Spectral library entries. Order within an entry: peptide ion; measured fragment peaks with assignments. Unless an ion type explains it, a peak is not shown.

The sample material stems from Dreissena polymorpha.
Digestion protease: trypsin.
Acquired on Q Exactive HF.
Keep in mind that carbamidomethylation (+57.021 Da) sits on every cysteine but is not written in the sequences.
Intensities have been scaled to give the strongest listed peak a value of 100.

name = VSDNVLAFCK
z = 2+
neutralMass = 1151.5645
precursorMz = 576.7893
(84.081,44%) = imm. K-NH3, (86.097,100%) = imm. L/I
(87.056,14%) = imm. N, (120.081,40%) = imm. F
(129.102,66%) = y1-H2O, (130.086,11%) = y1-NH3
(133.043,26%) = imm. C(cam), (147.112,24%) = y1
(159.112,23%) = a2, (169.097,26%) = b2-H2O
(187.107,14%) = b2, (307.144,37%) = y2
(317.107,6%) = internal SDN, (329.144,4%) = internal DNV
(388.181,10%) = a4, (416.177,12%) = b4
(454.209,22%) = y3, (525.247,28%) = y4
(638.333,30%) = y5, (966.453,4%) = y8
(1053.495,12%) = y9
//
P(correct): 99%

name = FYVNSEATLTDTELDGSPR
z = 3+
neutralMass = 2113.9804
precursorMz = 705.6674
(175.119,16%) = y1, (186.123,4%) = internal VN-CO
(187.144,10%) = internal TL-CO, (189.087,3%) = internal SE-CO
(197.128,8%) = internal TL-H2O, (199.071,8%) = internal SE-H2O
(202.082,7%) = internal NS, (203.103,7%) = internal TE-CO
(213.086,2%) = internal TE-H2O, (214.118,6%) = internal VN
(215.139,7%) = internal TL, (217.081,14%) = internal SE
(231.097,9%) = internal TE, (235.144,3%) = internal YV-CO
(255.145,20%) = y2-NH3, (263.138,2%) = internal YV
(272.171,23%) = y2, (283.144,69%) = a2
(311.139,38%) = b2, (331.125,6%) = internal NSE
(359.203,7%) = y3, (398.213,9%) = y4-H2O
(402.160,3%) = internal NSEA, (410.207,8%) = b3
(416.225,100%) = y4, (513.239,6%) = y5-H2O
(524.247,3%) = b4, (531.252,63%) = y5
(644.336,71%) = y6, (740.326,6%) = b6
(755.369,3%) = y7-H2O, (773.376,28%) = y7
(811.360,6%) = b7, (874.426,37%) = y8
(894.402,11%) = b8-H2O, (971.446,9%) = y9-H2O
(989.456,30%) = y9, (1007.480,2%) = b9-H2O
(1072.492,14%) = y10-H2O, (1090.502,30%) = y10
(1185.570,7%) = y11-H2O, (1203.577,6%) = y11
(1286.610,5%) = y12-H2O
//
P(correct): 99%

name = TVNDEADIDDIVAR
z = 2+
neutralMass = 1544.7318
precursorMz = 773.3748
(158.092,2%) = y1-NH3, (173.128,100%) = a2
(175.119,19%) = y1, (201.123,28%) = b2
(202.082,5%) = internal ND-CO, (214.118,2%) = internal VN
(230.077,20%) = internal ND, (245.077,2%) = internal DE
(246.156,12%) = y2, (315.167,5%) = b3
(316.113,2%) = internal DEA, (329.145,2%) = internal VND
(341.109,2%) = internal NDE-H2O, (344.146,2%) = internal DID
(345.224,10%) = y3, (359.119,14%) = internal NDE
(430.196,2%) = b4, (431.141,2%) = internal DEAD
(458.309,21%) = y4, (459.173,2%) = internal DIDD
(541.225,2%) = b5-H2O, (573.336,20%) = y5
(688.364,28%) = y6, (801.449,30%) = y7
(916.476,37%) = y8, (987.511,47%) = y9
(1098.545,6%) = y10-H2O, (1116.558,22%) = y10
(1231.578,18%) = y11, (1345.625,36%) = y12
//
P(correct): 99%

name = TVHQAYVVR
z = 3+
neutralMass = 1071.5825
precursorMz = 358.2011
(84.045,27%) = imm. Q-NH3, (101.071,16%) = imm. Q
(110.072,63%) = imm. H, (136.076,100%) = imm. Y
(158.093,7%) = y1-NH3, (173.128,17%) = a2
(175.120,54%) = y1, (237.135,16%) = internal VH
(257.161,10%) = y2-NH3, (266.125,19%) = internal HQ
(274.187,46%) = y2, (338.183,10%) = b3
(373.255,71%) = y3, (466.239,7%) = b4
(536.315,8%) = y4, (537.276,8%) = b5
(607.357,10%) = y5, (735.411,19%) = y6
//
P(correct): 99%

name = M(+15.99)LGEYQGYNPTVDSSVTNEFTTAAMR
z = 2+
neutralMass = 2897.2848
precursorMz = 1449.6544
(233.132,12%) = a2, (261.127,18%) = b2
(292.128,4%) = internal YQ, (306.159,5%) = y2
(318.150,3%) = b3, (349.152,3%) = internal YQG
(350.136,4%) = internal GEY, (377.198,12%) = y3
(447.190,13%) = b4, (448.232,11%) = y4
(546.257,3%) = b5-CH4SO, (549.284,10%) = y5
(582.261,4%) = a5, (610.252,6%) = b5
(650.331,18%) = y6, (674.317,6%) = b6-CH4SO
(731.332,5%) = b7-CH4SO, (738.314,5%) = b6
(795.320,5%) = b7, (797.400,17%) = y7
(894.397,3%) = b8-CH4SO, (926.443,12%) = y8
(930.402,3%) = a8, (958.409,4%) = b8
(1040.490,15%) = y9, (1072.452,4%) = b9
(1141.529,38%) = y10, (1240.599,11%) = y11
(1327.626,11%) = y12, (1414.661,45%) = y13
(1529.695,68%) = y14, (1628.774,18%) = y15
(1729.791,4%) = y16, (1808.857,10%) = y17-H2O
(1809.828,5%) = y17-NH3, (1826.861,100%) = y17
(1923.891,4%) = y18-NH3, (1940.902,36%) = y18
(2103.954,9%) = y19, (2160.989,27%) = y20
(2272.026,4%) = y21-NH3
//
P(correct): 99%

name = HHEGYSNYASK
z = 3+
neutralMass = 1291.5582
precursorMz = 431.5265
(102.055,4%) = imm. E, (110.072,28%) = imm. H
(129.102,27%) = y1-H2O, (130.087,6%) = y1-NH3
(136.076,100%) = imm. Y, (138.066,4%) = b2++
(147.112,17%) = y1, (216.134,4%) = y2-H2O
(231.098,14%) = b4++, (234.145,21%) = y2
(275.125,35%) = b2, (305.182,18%) = y3
(386.157,10%) = b3-H2O, (461.190,14%) = b4
(468.247,4%) = y4, (652.291,3%) = y6-NH3
(669.320,6%) = y6
//
P(correct): 99%